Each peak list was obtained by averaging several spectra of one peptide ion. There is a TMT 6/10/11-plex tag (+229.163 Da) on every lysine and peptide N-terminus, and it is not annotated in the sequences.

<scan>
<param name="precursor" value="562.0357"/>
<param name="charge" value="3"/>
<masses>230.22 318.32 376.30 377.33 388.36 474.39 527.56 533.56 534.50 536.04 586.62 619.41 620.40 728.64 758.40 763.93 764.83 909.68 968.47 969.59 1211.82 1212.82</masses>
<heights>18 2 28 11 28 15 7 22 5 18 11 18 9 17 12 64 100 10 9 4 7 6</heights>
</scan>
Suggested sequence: FLERPLLLPK (0.99)
Elemental formula: C76[13C]8H140N16[15N]2O17
Theoretical neutral mass: 1683.0853 Da
Share of listed intensity explained: 36%
Backbone bonds with an ion: 5 of 9
Residues the ladder does not order: F1-E3, P5-L7
Peak assignments: 376.30 is y1, 586.62 is y3, 909.68 is y6, 533.56 is y7^2+, 619.41 is b3, 388.36 is b4^2+, 1211.82 is b8, 758.40 is b4-17, 620.40 is b3 iso1, 1212.82 is b8 iso1

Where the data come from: Organism of origin: Zea mays. Ion dissociation was performed by CID. MS2 resolution: low (0.5 m/z tolerance).